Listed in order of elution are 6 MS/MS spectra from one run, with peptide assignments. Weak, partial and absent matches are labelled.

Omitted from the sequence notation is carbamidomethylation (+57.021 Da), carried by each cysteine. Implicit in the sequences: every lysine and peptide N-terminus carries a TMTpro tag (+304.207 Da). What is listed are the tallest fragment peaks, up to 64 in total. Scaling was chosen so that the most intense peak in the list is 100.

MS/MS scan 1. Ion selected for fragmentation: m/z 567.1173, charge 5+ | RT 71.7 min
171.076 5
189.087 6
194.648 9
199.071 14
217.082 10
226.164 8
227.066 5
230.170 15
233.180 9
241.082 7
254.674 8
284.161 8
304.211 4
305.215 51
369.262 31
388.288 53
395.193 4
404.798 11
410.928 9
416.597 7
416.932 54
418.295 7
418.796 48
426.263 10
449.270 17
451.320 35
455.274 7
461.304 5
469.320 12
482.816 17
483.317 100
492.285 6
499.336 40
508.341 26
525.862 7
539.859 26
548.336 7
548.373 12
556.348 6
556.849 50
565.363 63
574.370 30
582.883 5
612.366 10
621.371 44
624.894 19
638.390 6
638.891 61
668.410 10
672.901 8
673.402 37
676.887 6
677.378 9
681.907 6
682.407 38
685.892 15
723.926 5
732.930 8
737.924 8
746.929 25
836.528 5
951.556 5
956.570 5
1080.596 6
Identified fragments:
m/z 451.32: y1
m/z 226.16: y1++
m/z 508.34: y2
m/z 254.67: y2++
m/z 565.36: y3
m/z 499.34: y4++
m/z 556.85: y5++
m/z 621.37: y6++
m/z 685.89: y7++
m/z 369.26: b1++
m/z 418.80: b2++
m/z 483.32: b3++
m/z 539.86: b4++
m/z 548.34: y3-NH3
m/z 612.37: y6-H2O++
m/z 676.89: y7-H2O++
m/z 677.38: y7-NH3++
m/z 574.37: b5-H3PO4++
m/z 638.89: b6-H3PO4++
m/z 682.41: b7-H3PO4++
m/z 746.93: b8-H3PO4++
m/z 189.09: int. ES-CO
m/z 199.07: int. ES-H2O
m/z 217.08: int. ES
m/z 305.22: whole tag
Peptide: KVELS[+79.9663]ESEEDKGGK
Chance of being right: 98%
Elemental formula: C95[13C]28H208N21[15N]8O42P; Theoretical neutral mass: 2830.5471 Da; Error: +1.0 ppm; Bond coverage: 11 of 13

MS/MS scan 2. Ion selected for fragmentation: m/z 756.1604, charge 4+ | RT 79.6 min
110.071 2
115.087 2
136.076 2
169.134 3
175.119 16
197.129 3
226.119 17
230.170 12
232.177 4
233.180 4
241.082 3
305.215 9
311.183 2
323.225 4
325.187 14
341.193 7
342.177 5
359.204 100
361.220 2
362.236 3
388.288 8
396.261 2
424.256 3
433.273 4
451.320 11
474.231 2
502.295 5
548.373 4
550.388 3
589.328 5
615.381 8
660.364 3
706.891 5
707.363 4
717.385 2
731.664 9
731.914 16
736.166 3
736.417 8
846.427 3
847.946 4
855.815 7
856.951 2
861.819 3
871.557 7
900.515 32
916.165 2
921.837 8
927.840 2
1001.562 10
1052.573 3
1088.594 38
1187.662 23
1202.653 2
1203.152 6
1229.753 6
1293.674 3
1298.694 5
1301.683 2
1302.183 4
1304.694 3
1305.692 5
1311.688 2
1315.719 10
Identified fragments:
m/z 175.12: y1
m/z 359.20: y3
m/z 474.23: y4
m/z 1229.75: y8
m/z 615.38: y8++
m/z 736.42: y14+++
m/z 362.24: b1
m/z 433.27: b2
m/z 341.19: y3-H2O
m/z 342.18: y3-NH3
m/z 1203.15: y17-NH3++
m/z 502.30: b3-H3PO4
m/z 589.33: b4-H3PO4
m/z 660.36: b5-H3PO4
m/z 717.39: b6-H3PO4
m/z 846.43: b7-H3PO4
m/z 847.95: b12-H3PO4++
m/z 731.66: p-H3PO4++++
m/z 871.56: int. PLKLD
m/z 305.22: whole tag
m/z 731.91: p-H3PO4++++ iso1
Peptide: GAS[+79.9663]SAGEASEKEPLKLDPSR
Chance of being right: 85%
Runners-up: GASS[+79.9663]AGEASEKEPLKLDPSR - 15%
Elemental formula: C108[13C]21H217N28[15N]6O45P; Theoretical neutral mass: 3020.6001 Da; Error: +4.1 ppm; Bond coverage: 7 of 19

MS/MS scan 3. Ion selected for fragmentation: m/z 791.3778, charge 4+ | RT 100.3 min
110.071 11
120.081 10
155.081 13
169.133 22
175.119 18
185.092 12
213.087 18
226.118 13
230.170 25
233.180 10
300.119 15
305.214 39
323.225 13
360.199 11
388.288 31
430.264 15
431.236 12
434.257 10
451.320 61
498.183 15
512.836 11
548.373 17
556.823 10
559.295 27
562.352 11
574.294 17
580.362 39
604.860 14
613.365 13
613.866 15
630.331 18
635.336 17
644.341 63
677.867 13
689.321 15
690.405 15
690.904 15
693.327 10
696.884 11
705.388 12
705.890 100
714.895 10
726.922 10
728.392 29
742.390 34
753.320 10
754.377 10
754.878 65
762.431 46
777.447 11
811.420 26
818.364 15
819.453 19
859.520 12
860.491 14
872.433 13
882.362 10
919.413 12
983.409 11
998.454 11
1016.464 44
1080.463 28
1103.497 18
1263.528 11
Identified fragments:
m/z 175.12: y1
m/z 753.32: y7
m/z 882.36: y8
m/z 983.41: y9
m/z 1080.46: y10
m/z 512.84: b4++
m/z 754.88: b8++
m/z 811.42: b9++
m/z 574.29: y6-CH4SO
m/z 689.32: y7-CH4SO
m/z 818.36: y8-CH4SO
m/z 919.41: y9-CH4SO
m/z 1016.46: y10-CH4SO
m/z 1103.50: y11-CH4SO
m/z 1263.53: y12-CH4SO
m/z 604.86: b6-H3PO4++
m/z 705.89: b8-H3PO4++
m/z 762.43: b9-H3PO4++
m/z 305.21: whole tag
Peptide: SLSKS[+79.9663]DSDLLTCSPTEDATM[+15.9949]GSR
Chance of being right: 45%
Runners-up: SLSKSDS[+79.9663]DLLTCSPTEDATM[+15.9949]GSR - 30%; SLS[+79.9663]KSDSDLLTCSPTEDATM[+15.9949]GSR - 5%; S[+79.9663]LSKSDSDLLTCSPTEDATM[+15.9949]GSR - 5%

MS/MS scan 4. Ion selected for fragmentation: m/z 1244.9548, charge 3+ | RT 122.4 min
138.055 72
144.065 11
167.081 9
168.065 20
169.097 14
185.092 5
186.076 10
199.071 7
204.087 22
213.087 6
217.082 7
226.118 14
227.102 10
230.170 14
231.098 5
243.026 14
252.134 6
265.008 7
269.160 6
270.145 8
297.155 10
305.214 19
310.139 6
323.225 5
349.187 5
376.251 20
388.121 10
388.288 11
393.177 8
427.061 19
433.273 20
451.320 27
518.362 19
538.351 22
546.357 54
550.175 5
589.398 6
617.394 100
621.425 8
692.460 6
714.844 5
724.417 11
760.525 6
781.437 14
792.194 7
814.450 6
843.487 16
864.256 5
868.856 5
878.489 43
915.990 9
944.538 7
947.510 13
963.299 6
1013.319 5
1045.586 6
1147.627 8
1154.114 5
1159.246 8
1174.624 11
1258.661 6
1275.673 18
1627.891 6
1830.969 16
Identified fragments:
m/z 451.32: y1
m/z 538.35: y2
m/z 724.42: y4
m/z 781.44: y5
m/z 878.49: y6
m/z 376.25: b1
m/z 433.27: b2
m/z 546.36: b3
m/z 617.39: b4
m/z 843.49: b6
m/z 944.54: b7
m/z 1045.59: b8
m/z 1174.62: b9
m/z 1275.67: b10
m/z 947.51: y7-H3PO4
m/z 1147.63: y9-H3PO4
m/z 518.36: a3
m/z 589.40: a4
m/z 169.10: int. AP
m/z 199.07: int. SE-H2O
m/z 213.09: int. ET-H2O
m/z 217.08: int. SE
m/z 226.12: int. PAG
m/z 227.10: int. PE
m/z 231.10: int. ET
m/z 252.13: int. TPA-H2O
m/z 270.15: int. TPA
m/z 297.16: int. PAGA
m/z 305.21: whole tag
Peptide: AGLAPETTETPAGASETAQATDLSLS[+79.9663]PGGESK
Chance of being right: 95%
Elemental formula: C142[13C]14H257N36[15N]4O62P; Theoretical neutral mass: 3731.8276 Da; Error: +4.0 ppm; Bond coverage: 14 of 31

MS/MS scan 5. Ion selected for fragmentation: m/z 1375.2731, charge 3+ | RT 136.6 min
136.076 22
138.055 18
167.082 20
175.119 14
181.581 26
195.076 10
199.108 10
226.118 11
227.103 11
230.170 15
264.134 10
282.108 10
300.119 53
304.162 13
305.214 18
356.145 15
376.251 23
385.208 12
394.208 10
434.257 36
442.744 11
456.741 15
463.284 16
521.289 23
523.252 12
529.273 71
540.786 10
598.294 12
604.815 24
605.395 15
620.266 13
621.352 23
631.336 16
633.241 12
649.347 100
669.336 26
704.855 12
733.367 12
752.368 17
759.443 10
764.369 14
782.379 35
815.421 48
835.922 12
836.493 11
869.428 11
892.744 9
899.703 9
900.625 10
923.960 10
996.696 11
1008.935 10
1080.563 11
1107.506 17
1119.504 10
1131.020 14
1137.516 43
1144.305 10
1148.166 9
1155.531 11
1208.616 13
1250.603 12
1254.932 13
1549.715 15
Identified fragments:
m/z 175.12: y1
m/z 304.16: y2
m/z 529.27: y4
m/z 434.26: b1
m/z 521.29: b2
m/z 649.35: b3
m/z 1107.51: b7
m/z 598.29: y5-H3PO4
m/z 782.38: y7-H3PO4
m/z 1137.52: y10-H3PO4
m/z 1250.60: y11-H3PO4
m/z 1549.72: y14-H3PO4
m/z 631.34: b3-H2O
m/z 815.42: b5-H3PO4
m/z 1080.56: b8-H3PO4
m/z 1208.62: b9-H3PO4
m/z 621.35: a3
m/z 199.11: int. PE-CO
m/z 226.12: int. QP
m/z 227.10: int. PE
m/z 282.11: int. PSD-H2O
m/z 300.12: int. PSD
m/z 356.15: int. PEE
m/z 394.21: int. PPAQ
m/z 523.25: int. PPAQE
m/z 136.08: Y immonium
m/z 305.21: whole tag
Peptide: ESQPS[+79.9663]PPAQEAGYSTLAQSYPSDLPEEPSS[+79.9663]PQER
Chance of being right: 85%
Elemental formula: C164[13C]7H262N42[15N]2O70P2; Theoretical neutral mass: 4122.7945 Da; Error: +0.7 ppm; Bond coverage: 7 of 33

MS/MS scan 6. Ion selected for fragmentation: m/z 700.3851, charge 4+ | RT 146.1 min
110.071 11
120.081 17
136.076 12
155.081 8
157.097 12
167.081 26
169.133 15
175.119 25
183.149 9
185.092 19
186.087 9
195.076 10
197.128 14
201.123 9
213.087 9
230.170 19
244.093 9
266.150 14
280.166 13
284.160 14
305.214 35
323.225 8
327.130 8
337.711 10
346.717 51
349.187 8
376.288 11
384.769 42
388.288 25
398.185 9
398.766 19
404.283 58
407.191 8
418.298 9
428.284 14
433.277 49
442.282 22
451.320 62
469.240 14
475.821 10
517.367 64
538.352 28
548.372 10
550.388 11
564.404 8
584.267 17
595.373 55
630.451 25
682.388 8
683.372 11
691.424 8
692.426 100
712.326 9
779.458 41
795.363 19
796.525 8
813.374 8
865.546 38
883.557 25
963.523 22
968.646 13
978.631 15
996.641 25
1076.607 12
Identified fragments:
m/z 451.32: y1
m/z 538.35: y2
m/z 595.37: y3
m/z 692.43: y4
m/z 346.72: y4++
m/z 779.46: y5
m/z 404.28: b1
m/z 517.37: b2
m/z 630.45: b3
m/z 337.71: y4-H2O++
m/z 796.53: b5-H3PO4
m/z 883.56: b6-H3PO4
m/z 963.52: b6-H2O
m/z 996.64: b7-H3PO4
m/z 1076.61: b7-H2O
m/z 376.29: a1
m/z 155.08: int. PG
m/z 157.10: int. VG
m/z 167.08: int. PS-H2O
m/z 185.09: int. PS
m/z 186.09: int. GQ
m/z 201.12: int. SI
m/z 244.09: int. QD
m/z 266.15: int. PSV-H2O
m/z 284.16: int. PSV
m/z 469.24: int. PSVGQ
m/z 584.27: int. PSVGQD
m/z 305.21: whole tag
Peptide: VLLS[+79.9663]PSIPSVGQDQTLSPGSK
Chance of being right: 99%
Elemental formula: C108[13C]14H207N26[15N]4O41P; Theoretical neutral mass: 2797.5124 Da; Error: -0.4 ppm; Bond coverage: 8 of 20

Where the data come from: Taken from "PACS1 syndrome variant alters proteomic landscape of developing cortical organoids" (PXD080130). The sample material stems from Homo sapiens. Sample conditions: material: cortical organoids. Digestion enzyme: trypsin. The fragmentation method was HCD, and the measurements were made on Orbitrap Fusion Lumos.